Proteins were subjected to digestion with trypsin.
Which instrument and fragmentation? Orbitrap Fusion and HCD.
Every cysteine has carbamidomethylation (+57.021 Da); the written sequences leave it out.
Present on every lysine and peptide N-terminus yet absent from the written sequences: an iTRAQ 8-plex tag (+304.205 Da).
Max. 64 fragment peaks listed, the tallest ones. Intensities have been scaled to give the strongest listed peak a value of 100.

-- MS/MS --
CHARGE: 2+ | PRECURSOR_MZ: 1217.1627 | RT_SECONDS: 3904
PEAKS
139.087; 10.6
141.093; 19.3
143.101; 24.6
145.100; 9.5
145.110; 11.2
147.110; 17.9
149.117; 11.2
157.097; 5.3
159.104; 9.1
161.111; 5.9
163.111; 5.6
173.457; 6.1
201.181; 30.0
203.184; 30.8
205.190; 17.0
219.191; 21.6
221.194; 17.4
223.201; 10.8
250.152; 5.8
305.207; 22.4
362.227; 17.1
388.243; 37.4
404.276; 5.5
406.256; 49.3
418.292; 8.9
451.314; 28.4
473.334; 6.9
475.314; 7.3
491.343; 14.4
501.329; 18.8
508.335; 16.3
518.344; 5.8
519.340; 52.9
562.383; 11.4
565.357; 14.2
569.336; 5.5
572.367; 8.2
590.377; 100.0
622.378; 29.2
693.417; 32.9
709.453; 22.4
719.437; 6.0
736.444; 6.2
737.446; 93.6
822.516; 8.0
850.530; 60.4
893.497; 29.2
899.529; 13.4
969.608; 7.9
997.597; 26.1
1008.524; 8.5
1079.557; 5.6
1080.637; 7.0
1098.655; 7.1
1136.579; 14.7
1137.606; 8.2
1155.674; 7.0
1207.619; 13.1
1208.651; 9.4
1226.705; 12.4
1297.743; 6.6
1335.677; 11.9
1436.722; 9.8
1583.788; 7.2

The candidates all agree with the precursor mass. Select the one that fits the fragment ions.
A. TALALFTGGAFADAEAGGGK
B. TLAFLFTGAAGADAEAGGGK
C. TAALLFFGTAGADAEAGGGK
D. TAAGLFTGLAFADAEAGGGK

The answer is B, TLAFLFTGAAGADAEAGGGK. Match counts for b and y ions: 10 for A, 23 for B, 13 for C and 9 for D.

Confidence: near certain, 99%
Fragment matches: 406.256 b1, 451.314 y1, 491.343 a2, 501.329 b2-H2O, 508.335 y2, 519.340 b2, 562.383 a3, 565.357 y3, 572.367 b3-H2O, 590.377 b3, 622.378 y4, 693.417 y5, 709.453 a4, 719.437 b4-H2O, 737.446 b4, 850.530 b5, 893.497 y7, 969.608 a6, 997.597 b6, 1008.524 y8, 1079.557 y9, 1080.637 b7-H2O, 1098.655 b7, 1136.579 y10, 1155.674 b8, 1207.619 y11, 1208.651 prec-NH3++, 1226.705 b9, 1297.743 b10, 1335.677 y13, 1436.722 y14, 1583.788 y15